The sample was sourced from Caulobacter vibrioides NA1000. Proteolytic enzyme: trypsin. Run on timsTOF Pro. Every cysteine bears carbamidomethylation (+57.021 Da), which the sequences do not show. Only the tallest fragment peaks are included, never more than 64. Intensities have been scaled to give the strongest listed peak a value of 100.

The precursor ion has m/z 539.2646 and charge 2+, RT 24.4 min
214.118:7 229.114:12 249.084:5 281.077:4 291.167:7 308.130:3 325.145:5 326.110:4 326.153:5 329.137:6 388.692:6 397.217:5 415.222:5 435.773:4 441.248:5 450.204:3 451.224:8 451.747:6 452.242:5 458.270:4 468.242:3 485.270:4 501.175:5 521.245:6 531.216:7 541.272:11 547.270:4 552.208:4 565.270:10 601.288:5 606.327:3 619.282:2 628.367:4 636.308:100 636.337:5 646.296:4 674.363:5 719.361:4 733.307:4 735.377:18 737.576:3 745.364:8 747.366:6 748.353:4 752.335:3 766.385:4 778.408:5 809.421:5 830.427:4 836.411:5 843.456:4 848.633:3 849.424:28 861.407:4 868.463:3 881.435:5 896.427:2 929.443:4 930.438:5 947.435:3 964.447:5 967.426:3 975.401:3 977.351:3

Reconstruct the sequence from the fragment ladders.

For precursor m/z 539.2646 and charge 2+: neutral mass 1076.515 Da.

Here is the y series, read from the C-terminus and starting from water plus a proton (19.018):
y ion 451.224: +432.206 = a stretch of undetermined residues
y ion 565.270: +114.046 = N
y ion 636.308: +71.038 = A
y ion 735.377: +99.069 = V
y ion 849.424: +114.047 = N
y ion 964.447: +115.023 = D
Gap between the last y ion and the whole peptide (MH+): 113.07 = L/I

From these steps alone: LDNVAN<432.206>. L stands for leucine or isoleucine, which have the same mass.

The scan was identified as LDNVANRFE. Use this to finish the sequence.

RFE accounts for the 432.206 gap (calc. 432.212).
Peptide mass: 1076.525 Da (calculated).

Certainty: firm
What each peak is: y(5)+ (636.31), y(7)+ (849.42), y(6)+ (735.38), b(2)+ (229.11), y(4)+ (565.27), y(3)+ (451.22), internal NV (214.12), y(8)+ (964.45), b(3)-H2O+ (325.15), y(4)-H2O+ (547.27), b(7)-NH3+ (766.39), y(8)-NH3+ (947.44), y(5)-NH3+ (619.28)